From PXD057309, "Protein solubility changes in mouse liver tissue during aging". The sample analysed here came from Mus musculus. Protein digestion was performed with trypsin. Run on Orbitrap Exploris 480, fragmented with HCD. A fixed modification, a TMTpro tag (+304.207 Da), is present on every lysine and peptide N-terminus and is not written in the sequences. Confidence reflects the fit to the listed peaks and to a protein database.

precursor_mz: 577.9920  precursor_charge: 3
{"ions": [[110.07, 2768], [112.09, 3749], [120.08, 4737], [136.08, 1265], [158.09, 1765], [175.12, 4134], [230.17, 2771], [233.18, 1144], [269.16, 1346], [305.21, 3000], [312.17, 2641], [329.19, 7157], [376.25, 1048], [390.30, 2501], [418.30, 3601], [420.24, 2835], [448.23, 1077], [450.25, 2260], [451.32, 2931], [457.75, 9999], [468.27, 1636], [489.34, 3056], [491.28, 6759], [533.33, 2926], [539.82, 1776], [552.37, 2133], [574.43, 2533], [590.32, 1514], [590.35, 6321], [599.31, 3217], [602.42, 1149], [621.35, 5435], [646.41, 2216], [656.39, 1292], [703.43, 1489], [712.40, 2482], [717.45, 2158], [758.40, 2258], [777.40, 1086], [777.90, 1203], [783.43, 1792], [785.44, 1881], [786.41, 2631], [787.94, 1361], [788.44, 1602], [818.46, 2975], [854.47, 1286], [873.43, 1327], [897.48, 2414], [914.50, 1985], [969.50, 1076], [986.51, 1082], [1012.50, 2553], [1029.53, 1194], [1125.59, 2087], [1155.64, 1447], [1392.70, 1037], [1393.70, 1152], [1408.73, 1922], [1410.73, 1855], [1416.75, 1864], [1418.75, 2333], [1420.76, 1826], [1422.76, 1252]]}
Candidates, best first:
1) ADVLDNALMRPGR - secure
Mods: only the fixed ones; Error: +6.9 ppm; Explained intensity: 49%; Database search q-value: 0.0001; Source protein: Mitochondrial inner membrane m-AAA protease component paraplegin (Spg7, Q3ULF4); Taxon: Mus musculus; Neutral mass: 1730.954 Da
Fragment annotation: 112.09 imm(R-NH3) | 158.09 y1-NH3 | 175.12 y1 | 305.21 tag ion | 312.17 y3-NH3 | 329.19 y3 | 376.25 b1 | 457.75 y8^2 | 468.27 y4-NH3 | 491.28 b2 | 590.35 b3 | 599.31 y5-NH3 | 621.35 y11^2 | 703.43 b4 | 712.40 y6-NH3 | 783.43 y7-NH3 | 818.46 b5 | 897.48 y8-NH3 | 914.50 y8 | 986.51 b7-NH3 | 1012.50 y9-NH3 | 1029.53 y9 | 1125.59 y10-NH3